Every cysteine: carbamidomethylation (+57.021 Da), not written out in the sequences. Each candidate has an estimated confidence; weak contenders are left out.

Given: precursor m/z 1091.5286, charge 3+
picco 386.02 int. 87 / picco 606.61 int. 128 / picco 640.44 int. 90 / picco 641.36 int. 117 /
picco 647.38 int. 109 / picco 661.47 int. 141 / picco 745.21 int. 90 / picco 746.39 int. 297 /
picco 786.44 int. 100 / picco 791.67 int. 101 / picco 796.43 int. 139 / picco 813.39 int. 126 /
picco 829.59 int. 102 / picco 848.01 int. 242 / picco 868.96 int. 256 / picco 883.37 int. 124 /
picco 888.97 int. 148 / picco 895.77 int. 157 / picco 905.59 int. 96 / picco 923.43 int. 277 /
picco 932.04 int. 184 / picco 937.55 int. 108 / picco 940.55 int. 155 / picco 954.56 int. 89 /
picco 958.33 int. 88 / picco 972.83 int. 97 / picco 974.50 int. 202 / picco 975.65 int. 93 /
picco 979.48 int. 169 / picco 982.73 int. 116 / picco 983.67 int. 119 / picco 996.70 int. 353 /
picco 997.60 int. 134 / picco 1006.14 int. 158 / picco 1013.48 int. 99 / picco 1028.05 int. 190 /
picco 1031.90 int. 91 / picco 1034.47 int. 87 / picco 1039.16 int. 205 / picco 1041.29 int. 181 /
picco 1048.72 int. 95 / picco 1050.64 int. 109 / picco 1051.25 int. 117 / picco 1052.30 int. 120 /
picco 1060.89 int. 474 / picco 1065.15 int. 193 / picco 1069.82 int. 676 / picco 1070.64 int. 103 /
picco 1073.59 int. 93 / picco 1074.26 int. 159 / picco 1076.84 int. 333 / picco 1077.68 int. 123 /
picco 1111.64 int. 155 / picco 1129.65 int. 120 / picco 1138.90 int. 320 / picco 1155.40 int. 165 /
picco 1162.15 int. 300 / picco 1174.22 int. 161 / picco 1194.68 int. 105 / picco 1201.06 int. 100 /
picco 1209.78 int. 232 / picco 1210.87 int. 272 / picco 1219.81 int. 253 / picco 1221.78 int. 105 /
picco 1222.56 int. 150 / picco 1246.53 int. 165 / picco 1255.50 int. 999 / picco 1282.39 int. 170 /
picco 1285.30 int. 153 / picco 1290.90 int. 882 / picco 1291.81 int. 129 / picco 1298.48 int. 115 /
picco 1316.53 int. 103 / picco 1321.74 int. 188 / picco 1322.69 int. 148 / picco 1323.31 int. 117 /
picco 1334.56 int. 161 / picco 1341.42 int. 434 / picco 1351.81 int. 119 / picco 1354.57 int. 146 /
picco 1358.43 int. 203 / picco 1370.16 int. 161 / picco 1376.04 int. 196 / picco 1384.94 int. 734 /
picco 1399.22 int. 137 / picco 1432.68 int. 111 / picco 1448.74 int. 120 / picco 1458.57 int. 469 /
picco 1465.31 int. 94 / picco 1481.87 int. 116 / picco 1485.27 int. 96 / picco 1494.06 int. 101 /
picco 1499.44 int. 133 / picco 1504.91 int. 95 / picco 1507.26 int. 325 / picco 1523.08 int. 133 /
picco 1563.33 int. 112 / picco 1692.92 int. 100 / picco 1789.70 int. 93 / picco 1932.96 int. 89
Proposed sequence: (+43.01)-SQVFSTAADNQTAVDIHVLQGERPMSADNK
ID confidence: 55%
Annotated peaks: 746.39 b(7)-H2O, 848.01 y(15)^2, 905.59 y(16)^2, 1041.29 y(19)^2, 1162.15 y(21)^2, 1219.81 y(22)^2, 1255.50 y(23)^2, 1290.90 y(24)^2, 1341.42 y(25)^2, 1370.16 b(25)^2, 1384.94 y(26)^2, 1458.57 y(27)^2

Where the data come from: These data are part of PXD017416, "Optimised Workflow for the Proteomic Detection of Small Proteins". The origin of the sample is Bacillus subtilis subsp. subtilis str. 168. Digestion was done with trypsin. The fragmentation method was CID. Fragments were measured at unit resolution, so match them within 0.5 m/z.